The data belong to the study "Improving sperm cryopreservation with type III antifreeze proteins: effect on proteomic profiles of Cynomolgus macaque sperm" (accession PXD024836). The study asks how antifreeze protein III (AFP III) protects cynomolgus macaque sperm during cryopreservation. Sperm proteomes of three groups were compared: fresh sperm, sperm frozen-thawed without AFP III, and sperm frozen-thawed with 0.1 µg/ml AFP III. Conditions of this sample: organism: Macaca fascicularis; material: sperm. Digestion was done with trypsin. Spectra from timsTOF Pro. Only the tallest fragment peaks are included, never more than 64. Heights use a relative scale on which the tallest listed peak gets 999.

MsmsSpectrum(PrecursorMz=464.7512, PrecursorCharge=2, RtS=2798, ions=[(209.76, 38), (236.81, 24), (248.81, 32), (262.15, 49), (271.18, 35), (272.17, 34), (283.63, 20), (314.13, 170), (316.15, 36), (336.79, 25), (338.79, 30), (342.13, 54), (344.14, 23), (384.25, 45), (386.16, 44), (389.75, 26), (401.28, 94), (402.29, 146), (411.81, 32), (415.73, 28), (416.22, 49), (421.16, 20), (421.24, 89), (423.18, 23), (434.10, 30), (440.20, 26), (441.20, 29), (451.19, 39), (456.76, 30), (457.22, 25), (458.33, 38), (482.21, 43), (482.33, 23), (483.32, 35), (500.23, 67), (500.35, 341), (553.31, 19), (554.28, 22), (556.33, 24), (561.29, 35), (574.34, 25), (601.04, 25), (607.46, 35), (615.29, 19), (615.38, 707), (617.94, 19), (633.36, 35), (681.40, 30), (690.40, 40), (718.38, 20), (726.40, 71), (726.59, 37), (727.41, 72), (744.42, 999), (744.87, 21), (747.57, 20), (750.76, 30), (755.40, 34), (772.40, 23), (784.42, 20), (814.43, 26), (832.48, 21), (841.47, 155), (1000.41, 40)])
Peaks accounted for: none made
Match: unidentified